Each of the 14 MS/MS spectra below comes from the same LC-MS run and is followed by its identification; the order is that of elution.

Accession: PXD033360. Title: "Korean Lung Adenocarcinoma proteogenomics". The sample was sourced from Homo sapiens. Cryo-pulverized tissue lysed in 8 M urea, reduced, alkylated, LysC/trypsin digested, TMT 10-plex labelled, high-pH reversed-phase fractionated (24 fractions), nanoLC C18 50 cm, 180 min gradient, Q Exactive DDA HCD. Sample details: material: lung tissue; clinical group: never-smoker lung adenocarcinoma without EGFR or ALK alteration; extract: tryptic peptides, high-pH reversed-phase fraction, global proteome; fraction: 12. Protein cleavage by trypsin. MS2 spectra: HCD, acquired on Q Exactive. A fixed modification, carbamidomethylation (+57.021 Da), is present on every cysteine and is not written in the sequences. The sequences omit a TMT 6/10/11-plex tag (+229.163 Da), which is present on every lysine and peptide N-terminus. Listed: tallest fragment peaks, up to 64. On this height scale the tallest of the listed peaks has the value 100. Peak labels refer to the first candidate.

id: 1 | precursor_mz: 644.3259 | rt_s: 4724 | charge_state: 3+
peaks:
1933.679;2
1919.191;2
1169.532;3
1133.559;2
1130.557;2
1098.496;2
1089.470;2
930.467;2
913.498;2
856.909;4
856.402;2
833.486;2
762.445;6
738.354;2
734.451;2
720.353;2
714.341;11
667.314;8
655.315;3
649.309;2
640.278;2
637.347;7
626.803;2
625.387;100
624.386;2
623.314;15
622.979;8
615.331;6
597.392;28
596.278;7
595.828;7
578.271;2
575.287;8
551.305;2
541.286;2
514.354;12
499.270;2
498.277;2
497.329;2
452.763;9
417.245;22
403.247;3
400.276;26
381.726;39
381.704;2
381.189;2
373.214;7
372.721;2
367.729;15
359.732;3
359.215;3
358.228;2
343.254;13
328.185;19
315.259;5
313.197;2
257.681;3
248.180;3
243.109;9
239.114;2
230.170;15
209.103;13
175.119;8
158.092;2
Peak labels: 209.103 -> HA internal, 230.170 -> whole tag, 239.114 -> TH internal, 243.109 -> y(3)-H2O, 315.259 -> a(1), 343.254 -> b(1), 372.721 -> b(5)-H2O++, 373.214 -> b(5)-NH3++, 381.189 -> HAAT internal, 381.726 -> b(5)++, 400.276 -> b(2), 417.245 -> b(6)++, 452.763 -> b(7)++, 497.329 -> b(3), 551.305 -> b(9)-H2O++, 595.828 -> b(10)++, 597.392 -> a(4), 625.387 -> b(4), 637.347 -> b(11)-H2O++, 640.278 -> y(7), 734.451 -> a(5), 762.445 -> b(5), 833.486 -> b(6), 1098.496 -> y(12), 1169.532 -> y(13)
Top candidate: IGPQHAATNATHAGNQGG
Chance of being right: 0.99

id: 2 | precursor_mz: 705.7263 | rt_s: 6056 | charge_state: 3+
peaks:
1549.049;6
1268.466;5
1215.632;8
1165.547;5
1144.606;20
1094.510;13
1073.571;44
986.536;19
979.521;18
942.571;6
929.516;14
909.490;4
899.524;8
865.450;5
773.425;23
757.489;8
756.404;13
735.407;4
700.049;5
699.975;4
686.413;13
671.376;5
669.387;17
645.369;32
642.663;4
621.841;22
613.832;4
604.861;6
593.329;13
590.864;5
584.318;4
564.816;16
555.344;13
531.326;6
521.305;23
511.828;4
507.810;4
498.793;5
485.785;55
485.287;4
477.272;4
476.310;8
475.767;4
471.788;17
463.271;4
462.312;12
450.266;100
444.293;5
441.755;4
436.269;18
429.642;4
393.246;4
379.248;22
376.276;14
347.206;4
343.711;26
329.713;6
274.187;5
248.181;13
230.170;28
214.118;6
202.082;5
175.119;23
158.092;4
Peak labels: 158.092 -> y(1)-NH3, 175.119 -> y(1), 202.082 -> NS internal, 214.118 -> VN internal, 230.170 -> whole tag, 274.187 -> y(2), 343.711 -> b(4)++, 393.246 -> b(5)++, 441.755 -> b(6)-NH3++, 444.293 -> y(4), 450.266 -> b(6)++, 477.272 -> b(7)-NH3++, 485.785 -> b(7)++, 521.305 -> b(8)++, 531.326 -> y(5), 555.344 -> b(3)-NH3, 564.816 -> b(9)++, 593.329 -> b(10)++, 621.841 -> b(11)++, 645.369 -> y(6), 669.387 -> b(4)-NH3, 671.376 -> b(12)++, 686.413 -> b(4), 735.407 -> b(13)++, 756.404 -> y(7)-NH3, 773.425 -> y(7), 899.524 -> b(6), 929.516 -> y(9), 986.536 -> y(10), 1073.571 -> y(11), 1144.606 -> y(12)
Top candidate: RSVNVNAASGGVQNSGIVR as its M+1 isotope
Chance of being right: 0.99

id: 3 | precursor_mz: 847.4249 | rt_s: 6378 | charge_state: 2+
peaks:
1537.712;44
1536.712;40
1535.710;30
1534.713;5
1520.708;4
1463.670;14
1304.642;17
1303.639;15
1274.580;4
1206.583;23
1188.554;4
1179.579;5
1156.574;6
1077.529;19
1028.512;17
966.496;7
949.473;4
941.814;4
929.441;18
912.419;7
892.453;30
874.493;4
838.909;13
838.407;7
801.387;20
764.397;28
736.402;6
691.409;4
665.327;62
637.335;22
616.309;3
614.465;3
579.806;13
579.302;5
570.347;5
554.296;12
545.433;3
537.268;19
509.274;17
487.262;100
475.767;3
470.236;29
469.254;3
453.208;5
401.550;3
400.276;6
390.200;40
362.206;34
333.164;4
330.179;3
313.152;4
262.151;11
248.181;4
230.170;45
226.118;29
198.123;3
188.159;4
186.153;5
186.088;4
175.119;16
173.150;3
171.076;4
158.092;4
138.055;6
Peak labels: 158.092 -> y(1)-NH3, 175.119 -> y(1), 186.088 -> QG internal, 198.123 -> PQ-CO internal, 226.118 -> PQ internal, 230.170 -> whole tag, 262.151 -> y(2), 313.152 -> PQS internal, 362.206 -> a(1), 390.200 -> b(1), 469.254 -> y(4)-H2O, 470.236 -> y(4)-NH3, 487.262 -> y(4), 509.274 -> a(2), 537.268 -> b(2), 616.309 -> y(5), 637.335 -> a(3), 665.327 -> b(3), 736.402 -> a(4), 764.397 -> b(4), 801.387 -> y(7), 838.407 -> precursor-NH3++, 838.909 -> precursor-NH3++ iso1, 892.453 -> b(5), 912.419 -> y(8)-NH3, 929.441 -> y(8), 949.473 -> b(6), 1028.512 -> y(9), 1077.529 -> b(7), 1156.574 -> y(10), 1188.554 -> b(8)-H2O, 1206.583 -> b(8), 1303.639 -> b(9), 1304.642 -> b(9) iso1
Top candidate: CFQVQGQEPQSR as its M+1 isotope
Chance of being right: 0.99

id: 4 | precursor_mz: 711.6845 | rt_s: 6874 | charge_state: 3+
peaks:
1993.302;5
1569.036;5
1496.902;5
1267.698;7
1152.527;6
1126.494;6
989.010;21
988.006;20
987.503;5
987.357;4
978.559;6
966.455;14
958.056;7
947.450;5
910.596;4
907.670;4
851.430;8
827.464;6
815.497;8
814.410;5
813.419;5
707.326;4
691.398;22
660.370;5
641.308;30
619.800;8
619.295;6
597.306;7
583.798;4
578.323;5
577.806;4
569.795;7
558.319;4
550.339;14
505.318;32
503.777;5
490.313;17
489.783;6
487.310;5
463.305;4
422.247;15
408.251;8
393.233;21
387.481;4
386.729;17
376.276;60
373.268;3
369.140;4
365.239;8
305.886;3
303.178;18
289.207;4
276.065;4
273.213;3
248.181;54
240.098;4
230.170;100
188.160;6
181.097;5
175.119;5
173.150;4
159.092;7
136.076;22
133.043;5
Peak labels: 133.043 -> Imm-C(cam), 136.076 -> Imm-Y, 159.092 -> Imm-W, 230.170 -> whole tag, 376.276 -> y(1), 386.729 -> b(5)++, 422.247 -> b(6)++, 487.310 -> y(2)-H2O, 503.777 -> b(7)++, 505.318 -> y(2), 583.798 -> b(8)++, 641.308 -> b(9)++, 691.398 -> y(3), 851.430 -> y(4), 966.455 -> y(5), 1126.494 -> y(6)
Top candidate: RTSPTAYCDCWEK as its M+1 isotope
Chance of being right: 0.99

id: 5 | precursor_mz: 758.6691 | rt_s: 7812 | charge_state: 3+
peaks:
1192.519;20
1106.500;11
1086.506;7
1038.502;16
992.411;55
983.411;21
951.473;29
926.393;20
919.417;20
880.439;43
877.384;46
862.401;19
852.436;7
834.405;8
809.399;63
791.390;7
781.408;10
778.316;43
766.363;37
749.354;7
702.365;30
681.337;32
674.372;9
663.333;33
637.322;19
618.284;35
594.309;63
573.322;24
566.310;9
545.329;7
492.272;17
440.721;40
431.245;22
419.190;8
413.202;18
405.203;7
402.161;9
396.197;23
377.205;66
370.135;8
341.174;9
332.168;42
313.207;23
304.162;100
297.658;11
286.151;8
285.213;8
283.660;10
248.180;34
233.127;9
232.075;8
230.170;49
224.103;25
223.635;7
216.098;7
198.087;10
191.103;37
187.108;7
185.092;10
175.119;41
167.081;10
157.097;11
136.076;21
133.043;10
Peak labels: 133.043 -> Imm-C(cam), 136.076 -> Imm-Y, 175.119 -> y(1), 230.170 -> whole tag, 286.151 -> y(2)-H2O, 304.162 -> y(2), 377.205 -> b(1), 402.161 -> y(3)-NH3, 413.202 -> PSLD internal, 419.190 -> y(3), 573.322 -> b(3)-CH4SO, 618.284 -> y(5), 637.322 -> b(3), 702.365 -> b(4)-CH4SO, 766.363 -> b(4), 778.316 -> y(6), 862.401 -> b(5)-CH4SO, 877.384 -> y(7), 919.417 -> b(6)-CH4SO, 926.393 -> b(5), 983.411 -> b(6), 992.411 -> y(8), 1192.519 -> y(10)
Top candidate: M[Oxidation]PYECGPSLDVCAQDER as its M+2 isotope
Chance of being right: 0.99

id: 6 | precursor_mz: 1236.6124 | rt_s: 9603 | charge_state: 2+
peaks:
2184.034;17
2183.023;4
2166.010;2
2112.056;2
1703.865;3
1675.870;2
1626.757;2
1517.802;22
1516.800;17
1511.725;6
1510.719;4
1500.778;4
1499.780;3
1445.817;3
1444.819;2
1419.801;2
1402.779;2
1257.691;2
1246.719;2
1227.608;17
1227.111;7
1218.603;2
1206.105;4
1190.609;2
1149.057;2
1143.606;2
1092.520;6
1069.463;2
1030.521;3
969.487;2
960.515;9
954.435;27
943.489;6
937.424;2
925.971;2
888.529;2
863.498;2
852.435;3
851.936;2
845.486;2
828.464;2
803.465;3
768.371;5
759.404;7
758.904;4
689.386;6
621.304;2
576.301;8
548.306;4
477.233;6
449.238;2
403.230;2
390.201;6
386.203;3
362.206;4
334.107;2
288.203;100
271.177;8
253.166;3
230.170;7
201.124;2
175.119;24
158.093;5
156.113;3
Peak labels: 158.093 -> y(1)-NH3, 175.119 -> y(1), 201.124 -> SL internal, 230.170 -> whole tag, 271.177 -> y(2)-NH3, 288.203 -> y(2), 334.107 -> SMD internal, 362.206 -> a(1), 386.203 -> y(3)-NH3, 390.201 -> b(1), 403.230 -> y(3), 449.238 -> a(2), 477.233 -> b(2), 548.306 -> a(3), 576.301 -> b(3), 621.304 -> y(5), 689.386 -> b(4), 759.404 -> b(11)++, 768.371 -> y(6), 828.464 -> b(5)-NH3, 845.486 -> b(5), 852.435 -> b(13)++, 925.971 -> b(14)++, 937.424 -> y(8)-NH3, 943.489 -> b(6)-NH3, 954.435 -> y(8), 960.515 -> b(6), 969.487 -> b(15)++, 1030.521 -> b(7)-NH3, 1069.463 -> y(9), 1092.520 -> b(17)++, 1143.606 -> b(8)-NH3, 1149.057 -> b(18)++, 1227.111 -> precursor-H2O++, 1227.608 -> precursor-NH3++, 1402.779 -> b(10), 1499.780 -> b(11)-H2O, 1500.778 -> b(11)-NH3, 1511.725 -> y(13), 1517.802 -> b(11), 1626.757 -> y(14), 1703.865 -> b(13), 2166.010 -> b(17)-H2O, 2184.034 -> b(17)
Top candidate: CSVIRDSLLQ[Deamidated]DGEFSMDLR as its M+1 isotope
Chance of being right: 0.90

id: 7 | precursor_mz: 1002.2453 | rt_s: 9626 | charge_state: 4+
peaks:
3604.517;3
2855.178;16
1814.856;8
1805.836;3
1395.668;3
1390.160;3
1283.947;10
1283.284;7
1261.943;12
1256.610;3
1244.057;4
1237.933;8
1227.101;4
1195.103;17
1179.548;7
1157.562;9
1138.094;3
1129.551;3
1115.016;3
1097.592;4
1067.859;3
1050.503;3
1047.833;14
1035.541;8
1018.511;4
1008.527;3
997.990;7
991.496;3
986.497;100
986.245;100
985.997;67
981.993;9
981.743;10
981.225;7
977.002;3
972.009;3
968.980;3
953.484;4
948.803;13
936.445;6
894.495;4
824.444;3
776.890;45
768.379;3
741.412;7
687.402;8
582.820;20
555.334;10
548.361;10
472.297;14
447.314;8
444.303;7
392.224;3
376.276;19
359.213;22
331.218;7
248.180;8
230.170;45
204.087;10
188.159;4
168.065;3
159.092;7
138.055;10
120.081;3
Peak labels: 120.081 -> Imm-F, 159.092 -> Imm-W, 230.170 -> whole tag, 331.218 -> a(1), 359.213 -> b(1), 376.276 -> y(1), 444.303 -> a(2), 447.314 -> y(2), 472.297 -> b(2), 548.361 -> y(3), 555.334 -> b(3)-CH4SO, 582.820 -> y(8)++, 741.412 -> b(4)-CH4SO, 768.379 -> y(11)-NH3++, 776.890 -> y(11)++, 824.444 -> b(9)++, 894.495 -> y(6), 936.445 -> y(14)++, 948.803 -> y(20)+++, 953.484 -> b(11)++, 985.997 -> precursor-CH4SO++++, 986.245 -> precursor-CH4SO++++ iso1, 986.497 -> precursor-CH4SO++++ iso2, 1008.527 -> y(7), 1050.503 -> y(16)++, 1115.016 -> y(17)++, 1129.551 -> y(24)+++, 1179.548 -> y(18)++, 1227.101 -> b(16)++, 1244.057 -> y(19)++, 1814.856 -> y(13)
Top candidate: ELM[Oxidation]WLNEKEEEEVGFDWSDRNTNMTAK as its M+1 isotope
Chance of being right: 0.95

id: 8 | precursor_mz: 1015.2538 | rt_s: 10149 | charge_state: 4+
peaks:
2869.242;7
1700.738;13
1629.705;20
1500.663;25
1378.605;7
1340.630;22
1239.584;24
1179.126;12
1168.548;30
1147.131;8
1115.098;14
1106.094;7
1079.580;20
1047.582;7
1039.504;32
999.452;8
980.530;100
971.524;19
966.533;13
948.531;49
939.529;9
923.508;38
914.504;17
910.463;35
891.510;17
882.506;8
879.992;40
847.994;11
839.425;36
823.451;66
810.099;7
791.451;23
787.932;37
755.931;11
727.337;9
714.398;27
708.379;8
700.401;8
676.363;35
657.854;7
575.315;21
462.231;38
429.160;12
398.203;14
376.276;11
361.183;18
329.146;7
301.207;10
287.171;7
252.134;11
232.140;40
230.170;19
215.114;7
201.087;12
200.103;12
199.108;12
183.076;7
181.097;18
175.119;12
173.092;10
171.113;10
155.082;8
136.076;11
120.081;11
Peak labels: 120.081 -> Imm-F, 136.076 -> Imm-Y, 155.082 -> TA-H2O internal, 171.113 -> PT-CO internal, 173.092 -> TA internal, 175.119 -> y(1), 181.097 -> y(3)++, 183.076 -> AE-H2O internal, 199.108 -> PT internal, 200.103 -> AQ internal, 201.087 -> AE internal, 215.114 -> y(2)-NH3, 230.170 -> whole tag, 232.140 -> y(2), 301.207 -> b(1), 329.146 -> QAE internal, 361.183 -> y(3), 398.203 -> PTAQ internal, 462.231 -> y(4), 575.315 -> y(5), 657.854 -> b(10)++, 676.363 -> y(6), 714.398 -> b(11)++, 787.932 -> b(12)++, 823.451 -> b(13)++, 839.425 -> y(7), 879.992 -> b(14)++, 910.463 -> y(8), 914.504 -> b(15)-H2O++, 923.508 -> b(15)++, 971.524 -> b(16)-H2O++, 980.530 -> b(16)++, 1039.504 -> y(9), 1079.580 -> b(18)++, 1106.094 -> b(19)-H2O++, 1115.098 -> b(19)++, 1168.548 -> y(10), 1179.126 -> b(20)++, 1239.584 -> y(11), 1340.630 -> y(12), 1500.663 -> y(13), 1629.705 -> y(14), 1700.738 -> y(15)
Top candidate: AM[Oxidation]ASINERPVIFALSNPTAQAECTAEEAYTLTEGR as its M+1 isotope
Chance of being right: 0.95

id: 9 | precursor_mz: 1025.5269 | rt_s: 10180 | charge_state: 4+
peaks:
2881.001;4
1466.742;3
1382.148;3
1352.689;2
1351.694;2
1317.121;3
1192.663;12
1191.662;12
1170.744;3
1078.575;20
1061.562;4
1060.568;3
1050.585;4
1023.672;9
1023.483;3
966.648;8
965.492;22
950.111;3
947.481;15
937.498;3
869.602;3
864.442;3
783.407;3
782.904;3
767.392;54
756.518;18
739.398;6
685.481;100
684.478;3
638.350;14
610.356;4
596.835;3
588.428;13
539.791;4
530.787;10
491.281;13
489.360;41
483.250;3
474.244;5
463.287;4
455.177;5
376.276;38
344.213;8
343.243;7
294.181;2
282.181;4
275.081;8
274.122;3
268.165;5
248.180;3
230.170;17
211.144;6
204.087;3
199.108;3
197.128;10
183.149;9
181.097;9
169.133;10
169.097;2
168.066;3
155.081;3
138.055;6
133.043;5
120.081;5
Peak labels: 120.081 -> Imm-F, 133.043 -> Imm-C(cam), 155.081 -> GP internal, 169.097 -> AP internal, 169.133 -> PV-CO internal, 181.097 -> PT-H2O internal, 183.149 -> PL-CO internal, 197.128 -> PV internal, 199.108 -> PT internal, 211.144 -> PL internal, 230.170 -> whole tag, 268.165 -> GPL internal, 274.122 -> LC internal, 275.081 -> CN internal, 282.181 -> PLA internal, 343.243 -> y(4)++, 344.213 -> b(1), 376.276 -> y(1), 463.287 -> a(2), 489.360 -> y(2), 491.281 -> b(2), 588.428 -> y(3), 610.356 -> a(3), 638.350 -> b(3), 685.481 -> y(4), 739.398 -> a(4), 756.518 -> y(5), 767.392 -> b(4), 864.442 -> b(5), 869.602 -> y(6), 937.498 -> a(6), 947.481 -> b(6)-H2O, 965.492 -> b(6), 966.648 -> y(7), 1023.672 -> y(8), 1050.585 -> a(7), 1060.568 -> b(7)-H2O, 1078.575 -> b(7), 1170.744 -> y(9), 1191.662 -> b(8), 1192.663 -> b(8) iso1, 1351.694 -> b(9), 1352.689 -> b(9) iso1
Top candidate: NFFEPTLLCNVTQDM[Oxidation]LCTHEETFGPLAPVIK as its M+3 isotope
Chance of being right: 0.95

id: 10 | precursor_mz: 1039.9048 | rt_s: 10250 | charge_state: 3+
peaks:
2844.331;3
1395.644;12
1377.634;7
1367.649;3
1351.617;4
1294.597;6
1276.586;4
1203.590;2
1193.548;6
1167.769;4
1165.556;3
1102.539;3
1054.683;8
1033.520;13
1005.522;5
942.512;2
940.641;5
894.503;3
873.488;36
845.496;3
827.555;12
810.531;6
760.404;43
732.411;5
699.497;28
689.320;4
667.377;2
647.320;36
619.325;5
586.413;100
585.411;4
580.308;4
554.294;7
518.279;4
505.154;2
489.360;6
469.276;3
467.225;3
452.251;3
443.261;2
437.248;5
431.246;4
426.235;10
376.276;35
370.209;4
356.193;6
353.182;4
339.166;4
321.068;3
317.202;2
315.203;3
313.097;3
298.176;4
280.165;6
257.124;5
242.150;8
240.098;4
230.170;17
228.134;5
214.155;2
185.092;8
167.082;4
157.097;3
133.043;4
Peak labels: 133.043 -> Imm-C(cam), 157.097 -> PS-CO internal, 167.082 -> PS-H2O internal, 185.092 -> PS internal, 214.155 -> LQ-CO internal, 228.134 -> LN internal, 230.170 -> whole tag, 242.150 -> LQ internal, 257.124 -> QQ internal, 280.165 -> PSL-H2O internal, 298.176 -> PSL internal, 317.202 -> b(1), 321.068 -> CC internal, 356.193 -> QLN internal, 370.209 -> LQQ internal, 376.276 -> y(1), 426.235 -> PSLQ internal, 431.246 -> b(2), 469.276 -> QLNL internal, 489.360 -> y(2), 518.279 -> b(3), 554.294 -> PSLQQ internal, 586.413 -> y(3), 619.325 -> a(4), 647.320 -> b(4), 667.377 -> PSLQQL internal, 699.497 -> y(4), 732.411 -> a(5), 760.404 -> b(5), 810.531 -> y(5)-NH3, 827.555 -> y(5), 845.496 -> a(6), 873.488 -> b(6), 940.641 -> y(6), 1005.522 -> a(7), 1033.520 -> b(7), 1054.683 -> y(7), 1165.556 -> a(8), 1167.769 -> y(8), 1193.548 -> b(8), 1276.586 -> b(9)-H2O, 1294.597 -> b(9), 1367.649 -> a(10), 1377.634 -> b(10)-H2O, 1395.644 -> b(10)
Top candidate: SNSEIICCTTPSLQQLNLQLPLK as its M+2 isotope
Chance of being right: 0.98

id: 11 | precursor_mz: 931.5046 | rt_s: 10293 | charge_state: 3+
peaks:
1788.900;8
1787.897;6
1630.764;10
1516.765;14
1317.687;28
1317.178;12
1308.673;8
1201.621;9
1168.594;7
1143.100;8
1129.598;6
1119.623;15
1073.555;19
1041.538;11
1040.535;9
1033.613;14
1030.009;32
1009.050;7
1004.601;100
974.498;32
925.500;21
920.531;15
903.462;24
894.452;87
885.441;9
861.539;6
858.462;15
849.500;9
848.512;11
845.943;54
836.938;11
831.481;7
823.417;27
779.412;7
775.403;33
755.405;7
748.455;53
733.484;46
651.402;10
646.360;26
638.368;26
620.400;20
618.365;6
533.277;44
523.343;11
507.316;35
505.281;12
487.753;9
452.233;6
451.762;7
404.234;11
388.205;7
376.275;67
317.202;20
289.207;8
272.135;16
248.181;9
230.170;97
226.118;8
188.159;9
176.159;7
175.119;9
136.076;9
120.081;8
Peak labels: 230.170 -> whole tag, 272.135 -> DR internal, 289.207 -> a(1), 317.202 -> b(1), 376.275 -> y(1), 404.234 -> b(2), 505.281 -> a(3), 507.316 -> y(2), 533.277 -> b(3), 618.365 -> a(4), 620.400 -> y(3), 638.368 -> y(9)++, 646.360 -> b(4), 733.484 -> y(4), 775.403 -> b(5), 831.481 -> y(5)-NH3, 836.938 -> b(13)++, 848.512 -> y(5), 894.452 -> b(14)++, 903.462 -> b(6), 925.500 -> precursor-NH3+++, 974.498 -> b(7), 1004.601 -> y(7), 1009.050 -> y(16)++, 1030.009 -> b(17)++, 1119.623 -> y(8), 1143.100 -> b(19)++, 1201.621 -> b(9), 1516.765 -> b(12), 1787.897 -> b(14), 1788.900 -> b(14) iso1
Top candidate: SSEIEQAVQSLDRN[Deamidated]GVDLLMK as its M+1 isotope
Chance of being right: 0.90

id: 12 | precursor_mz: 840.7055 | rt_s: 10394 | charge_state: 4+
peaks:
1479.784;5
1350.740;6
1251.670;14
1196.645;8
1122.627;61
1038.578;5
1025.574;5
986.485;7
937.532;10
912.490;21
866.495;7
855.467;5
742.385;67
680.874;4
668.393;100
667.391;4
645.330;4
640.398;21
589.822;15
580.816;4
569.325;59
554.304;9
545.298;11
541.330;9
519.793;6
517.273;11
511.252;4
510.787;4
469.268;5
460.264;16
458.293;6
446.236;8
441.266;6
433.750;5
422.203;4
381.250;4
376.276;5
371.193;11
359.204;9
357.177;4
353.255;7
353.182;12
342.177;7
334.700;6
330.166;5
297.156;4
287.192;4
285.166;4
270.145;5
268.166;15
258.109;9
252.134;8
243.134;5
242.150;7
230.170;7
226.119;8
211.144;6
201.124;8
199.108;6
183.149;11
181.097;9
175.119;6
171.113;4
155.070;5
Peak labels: 171.113 -> LG internal, 175.119 -> y(1), 181.097 -> PT-H2O internal, 183.149 -> PL-CO internal, 199.108 -> PT internal, 201.124 -> LS internal, 211.144 -> PL internal, 226.119 -> PQ internal, 230.170 -> whole tag, 242.150 -> LQ internal, 243.134 -> LE internal, 252.134 -> PTA-H2O internal, 258.109 -> QE internal, 268.166 -> PLG internal, 270.145 -> PTA internal, 287.192 -> b(1), 297.156 -> PQA internal, 330.166 -> SLE internal, 342.177 -> y(3)-NH3, 353.182 -> ELQ-H2O internal, 357.177 -> QEV internal, 359.204 -> y(3), 371.193 -> ELQ internal, 381.250 -> PLGL internal, 441.266 -> b(3), 446.236 -> y(4), 517.273 -> y(5), 541.330 -> a(4), 569.325 -> b(4), 640.398 -> a(5), 645.330 -> y(6), 668.393 -> b(5), 742.385 -> y(7), 855.467 -> y(8), 866.495 -> b(7), 912.490 -> y(9), 937.532 -> b(8), 1025.574 -> y(10), 1038.578 -> b(9), 1122.627 -> y(11), 1196.645 -> b(11), 1251.670 -> y(12), 1350.740 -> y(13), 1479.784 -> y(14)
Top candidate: GPGQVPTATSALSLELQEVEPLGLPQASPSR as its M+1 isotope
Chance of being right: 0.95

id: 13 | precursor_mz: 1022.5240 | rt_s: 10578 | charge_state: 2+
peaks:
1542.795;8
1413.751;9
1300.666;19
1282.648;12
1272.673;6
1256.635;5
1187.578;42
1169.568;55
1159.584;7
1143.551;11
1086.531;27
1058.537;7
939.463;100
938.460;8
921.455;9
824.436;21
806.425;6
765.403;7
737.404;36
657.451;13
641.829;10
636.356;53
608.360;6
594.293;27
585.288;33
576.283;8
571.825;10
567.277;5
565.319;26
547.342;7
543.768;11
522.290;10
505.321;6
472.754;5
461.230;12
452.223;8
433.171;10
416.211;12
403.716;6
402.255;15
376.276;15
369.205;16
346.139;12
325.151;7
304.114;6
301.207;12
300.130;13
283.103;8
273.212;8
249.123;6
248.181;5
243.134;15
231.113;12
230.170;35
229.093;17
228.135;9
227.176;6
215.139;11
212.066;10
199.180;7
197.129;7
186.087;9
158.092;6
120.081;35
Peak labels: 120.081 -> Imm-F, 158.092 -> NA-CO internal, 186.087 -> NA internal, 197.129 -> TL-H2O internal, 199.180 -> LL-CO internal, 215.139 -> TL internal, 227.176 -> LL internal, 228.135 -> LN internal, 229.093 -> NN internal, 230.170 -> whole tag, 231.113 -> FT-H2O internal, 243.134 -> LE internal, 249.123 -> FT internal, 273.212 -> a(1), 300.130 -> NNA internal, 301.207 -> b(1), 304.114 -> TSD internal, 402.255 -> b(2), 565.319 -> b(3), 608.360 -> a(4), 636.356 -> b(4), 737.404 -> b(5), 806.425 -> b(6)-H2O, 824.436 -> b(6), 921.455 -> b(7)-H2O, 939.463 -> b(7), 1058.537 -> a(8), 1086.531 -> b(8), 1159.584 -> a(9), 1169.568 -> b(9)-H2O, 1187.578 -> b(9), 1272.673 -> a(10), 1282.648 -> b(10)-H2O, 1300.666 -> b(10), 1413.751 -> b(11), 1542.795 -> b(12)
Top candidate: ATYATSDFTLLELNNAA
Chance of being right: 0.99

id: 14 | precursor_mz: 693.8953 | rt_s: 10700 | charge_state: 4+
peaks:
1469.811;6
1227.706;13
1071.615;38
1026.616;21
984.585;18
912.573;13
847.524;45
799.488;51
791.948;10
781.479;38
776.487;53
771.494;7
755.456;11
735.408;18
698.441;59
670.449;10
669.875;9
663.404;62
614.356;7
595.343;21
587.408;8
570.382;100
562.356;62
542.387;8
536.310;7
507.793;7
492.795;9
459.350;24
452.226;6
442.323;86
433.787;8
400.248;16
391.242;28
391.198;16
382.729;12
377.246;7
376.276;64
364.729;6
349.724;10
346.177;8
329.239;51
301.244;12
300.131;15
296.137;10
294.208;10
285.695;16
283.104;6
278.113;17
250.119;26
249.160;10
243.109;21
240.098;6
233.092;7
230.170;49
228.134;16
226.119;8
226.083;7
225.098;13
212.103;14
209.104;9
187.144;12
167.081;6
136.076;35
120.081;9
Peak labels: 136.076 -> Imm-Y, 209.104 -> HA internal, 225.098 -> SH internal, 228.134 -> LN internal, 230.170 -> whole tag, 243.109 -> NQ internal, 250.119 -> NY-CO internal, 278.113 -> NY internal, 296.137 -> SHA internal, 300.131 -> NQG internal, 301.244 -> a(1), 329.239 -> b(1), 376.276 -> y(1), 391.198 -> LNY internal, 442.323 -> b(2), 492.795 -> y(6)++, 536.310 -> y(7)++, 542.387 -> a(3), 562.356 -> y(2), 570.382 -> b(3), 614.356 -> y(9)++, 663.404 -> y(3), 669.875 -> y(10)-NH3++, 670.449 -> a(4), 698.441 -> b(4), 735.408 -> y(11)++, 771.494 -> a(5), 776.487 -> y(4), 781.479 -> b(5)-H2O, 791.948 -> y(12)++, 799.488 -> b(5), 847.524 -> y(5), 912.573 -> b(6), 984.585 -> y(6), 1026.616 -> b(7), 1071.615 -> y(7), 1227.706 -> y(9), 1469.811 -> y(11)
Top candidate: VLQQTLNYINQGVSHALTWK as its M+1 isotope
Chance of being right: 0.99